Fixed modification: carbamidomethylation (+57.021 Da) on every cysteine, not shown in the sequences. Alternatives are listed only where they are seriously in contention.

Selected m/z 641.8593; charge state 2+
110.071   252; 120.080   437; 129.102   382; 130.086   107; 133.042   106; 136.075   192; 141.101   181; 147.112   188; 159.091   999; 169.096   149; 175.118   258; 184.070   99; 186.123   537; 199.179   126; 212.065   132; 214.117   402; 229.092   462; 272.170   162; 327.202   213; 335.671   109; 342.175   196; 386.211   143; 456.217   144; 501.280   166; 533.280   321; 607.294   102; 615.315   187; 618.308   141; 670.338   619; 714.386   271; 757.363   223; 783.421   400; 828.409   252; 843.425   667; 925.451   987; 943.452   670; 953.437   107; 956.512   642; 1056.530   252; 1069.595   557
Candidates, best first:
  NVLIEVNPQTR, 0.99
Modifications: none
Molecular formula: C55H95N17O18
Monoisotopic mass: 1281.7041 Da
Mass error: -0.0 ppm
Explained intensity: 32%
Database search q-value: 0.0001
Ions assigned: y1 at 175.118, y4 at 501.280, y5 at 615.315, y6 at 714.386, y7 at 843.425, y8 at 956.512, y9 at 1069.595, b2 at 214.117, b3 at 327.202, y3-H2O at 386.211, a2 at 186.123

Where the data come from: Organism(s): Mus musculus. Conditions of this sample: extract: FFPE tissue, SDS lysis, FASP trypsin digestion. Proteolysis was carried out with trypsin. Source instrument: Orbitrap Exploris 480.